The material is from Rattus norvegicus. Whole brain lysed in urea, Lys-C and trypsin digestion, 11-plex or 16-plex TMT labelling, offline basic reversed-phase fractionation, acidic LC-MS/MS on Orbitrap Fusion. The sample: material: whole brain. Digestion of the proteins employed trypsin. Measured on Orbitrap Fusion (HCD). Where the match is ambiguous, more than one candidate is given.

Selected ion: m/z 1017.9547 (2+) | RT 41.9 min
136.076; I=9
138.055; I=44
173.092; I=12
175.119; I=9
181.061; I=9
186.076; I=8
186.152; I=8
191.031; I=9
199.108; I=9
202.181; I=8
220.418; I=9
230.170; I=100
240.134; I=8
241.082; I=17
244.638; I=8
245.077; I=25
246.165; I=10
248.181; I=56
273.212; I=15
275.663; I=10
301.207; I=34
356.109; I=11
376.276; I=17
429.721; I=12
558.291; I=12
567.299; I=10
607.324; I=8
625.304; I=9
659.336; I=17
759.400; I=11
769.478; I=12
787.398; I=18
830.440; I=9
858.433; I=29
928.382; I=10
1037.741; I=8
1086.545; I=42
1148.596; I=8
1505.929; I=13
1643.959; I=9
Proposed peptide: (tmt)-APC(cam)TQALDLAEEDEED
Est. probability: 90%
Theoretical neutral mass: 2033.8938 Da
Intensity explained: 46%
Bonds covered: 6 of 15
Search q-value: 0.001
Peak annotations:
230.17  cleaved tag
245.08  y2-H2O
273.21  a1
301.21  b1
558.29  b3
659.34  b4
759.40  a5
787.40  b5
830.44  a6
858.43  b6
1086.55  b8